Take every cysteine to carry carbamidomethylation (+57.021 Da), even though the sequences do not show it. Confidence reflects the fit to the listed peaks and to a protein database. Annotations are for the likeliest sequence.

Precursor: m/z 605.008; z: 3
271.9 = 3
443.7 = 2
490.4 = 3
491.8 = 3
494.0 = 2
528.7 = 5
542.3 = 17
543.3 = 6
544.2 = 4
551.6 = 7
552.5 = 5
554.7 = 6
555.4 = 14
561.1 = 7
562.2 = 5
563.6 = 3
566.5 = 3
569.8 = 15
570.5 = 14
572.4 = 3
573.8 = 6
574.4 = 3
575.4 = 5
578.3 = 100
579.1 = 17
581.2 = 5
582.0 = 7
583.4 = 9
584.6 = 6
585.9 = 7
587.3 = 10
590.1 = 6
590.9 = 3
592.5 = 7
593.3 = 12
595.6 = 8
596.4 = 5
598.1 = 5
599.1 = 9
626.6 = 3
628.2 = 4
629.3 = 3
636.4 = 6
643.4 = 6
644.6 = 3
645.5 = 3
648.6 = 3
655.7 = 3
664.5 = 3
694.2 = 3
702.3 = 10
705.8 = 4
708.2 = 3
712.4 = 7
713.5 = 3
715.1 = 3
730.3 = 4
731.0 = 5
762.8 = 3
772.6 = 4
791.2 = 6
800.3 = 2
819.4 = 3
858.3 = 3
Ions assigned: y6 542.3 | y7 643.4 | b7 712.4 | y6 isotope 543.3
Matches: {"ITGITILSQNETPGLGAK": 0.99}
Elemental formula: C79H137N21O27
Calculated mass: 1811.9993 Da
Cleavages seen: 3 of 17
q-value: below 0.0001
Source protein: Ion-translocating oxidoreductase complex subunit G (rnfG, A0ABT5UPW6)
Protein positions: 126-143
Species: Eubacterium limosum
Order taken from the database: I1-L7, S8-E11, P13-K18

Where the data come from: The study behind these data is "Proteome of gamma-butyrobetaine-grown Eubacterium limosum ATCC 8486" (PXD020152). The sample was obtained from Eubacterium limosum. Recorded for this sample: strain: ATCC 8486; genome: CP019962.1; material: cells; treatment: gamma-butyrobetaine as growth substrate; dose: 50 mM; medium: defined anaerobic low salt medium. Digested with trypsin. The measurements were made on Orbitrap Fusion. Expect fragment mass errors of up to 0.5 m/z.